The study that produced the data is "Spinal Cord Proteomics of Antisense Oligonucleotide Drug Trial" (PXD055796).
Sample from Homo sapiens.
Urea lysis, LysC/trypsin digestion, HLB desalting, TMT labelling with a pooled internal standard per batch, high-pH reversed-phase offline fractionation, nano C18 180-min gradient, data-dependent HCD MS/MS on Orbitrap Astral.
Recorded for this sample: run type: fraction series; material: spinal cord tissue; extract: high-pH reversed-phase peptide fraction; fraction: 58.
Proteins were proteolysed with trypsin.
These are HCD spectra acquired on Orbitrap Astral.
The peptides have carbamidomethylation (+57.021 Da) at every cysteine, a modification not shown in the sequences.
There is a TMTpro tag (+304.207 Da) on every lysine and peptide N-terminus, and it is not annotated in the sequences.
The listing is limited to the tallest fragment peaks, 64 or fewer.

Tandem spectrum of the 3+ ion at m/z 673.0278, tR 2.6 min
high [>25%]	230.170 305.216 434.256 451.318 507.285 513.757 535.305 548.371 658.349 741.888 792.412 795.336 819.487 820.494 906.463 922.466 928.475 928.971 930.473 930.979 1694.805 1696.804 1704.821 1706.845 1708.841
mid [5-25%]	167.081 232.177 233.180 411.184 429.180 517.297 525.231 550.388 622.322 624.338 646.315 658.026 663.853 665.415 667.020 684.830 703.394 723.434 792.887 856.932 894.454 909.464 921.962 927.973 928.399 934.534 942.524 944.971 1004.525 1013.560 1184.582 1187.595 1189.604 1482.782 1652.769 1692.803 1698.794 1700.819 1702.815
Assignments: none made
Match: not identified
Observed mass: 2016.062 Da